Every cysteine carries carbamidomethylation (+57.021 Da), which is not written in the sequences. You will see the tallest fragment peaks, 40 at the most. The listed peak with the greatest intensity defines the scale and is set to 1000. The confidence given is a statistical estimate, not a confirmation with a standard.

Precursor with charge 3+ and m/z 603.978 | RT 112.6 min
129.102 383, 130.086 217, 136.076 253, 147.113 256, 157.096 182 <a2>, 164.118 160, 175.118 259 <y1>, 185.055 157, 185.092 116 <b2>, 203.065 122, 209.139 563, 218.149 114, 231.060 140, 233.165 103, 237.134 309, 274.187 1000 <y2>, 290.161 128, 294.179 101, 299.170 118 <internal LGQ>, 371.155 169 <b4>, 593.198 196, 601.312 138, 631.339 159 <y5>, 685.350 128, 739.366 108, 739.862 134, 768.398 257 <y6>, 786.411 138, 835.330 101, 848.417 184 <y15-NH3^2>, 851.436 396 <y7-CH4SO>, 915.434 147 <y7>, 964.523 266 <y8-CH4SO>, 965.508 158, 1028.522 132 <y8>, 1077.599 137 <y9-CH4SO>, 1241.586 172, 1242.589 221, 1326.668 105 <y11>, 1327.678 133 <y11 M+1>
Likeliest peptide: PSADLGQLIM(+15.99)HEIDVR
Reliability: very high
Lower-ranked matches: none
Formula: C77H128N22O26S; Theoretical neutral mass: 1808.9091 Da; Intensity explained: 46%; Bond coverage: 9 of 15; Protein: NADH dehydrogenase [ubiquinone] 1 alpha subcomplex subunit 9, mitochondrial (MEDL_16880, A0A8S3R5Y8); Organism: Mytilus edulis; Precursor neutral mass: 1808.912 Da

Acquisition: The specimen is from Mytilus edulis. Sample conditions: material: digestive gland mitochondria; extract: phosphoprotein enrichment; treatment: hypoxia-reoxygenation (10 min anoxia, 15 min reoxygenation). The protein sample was treated with trypsin for digestion. Spectra from Q Exactive.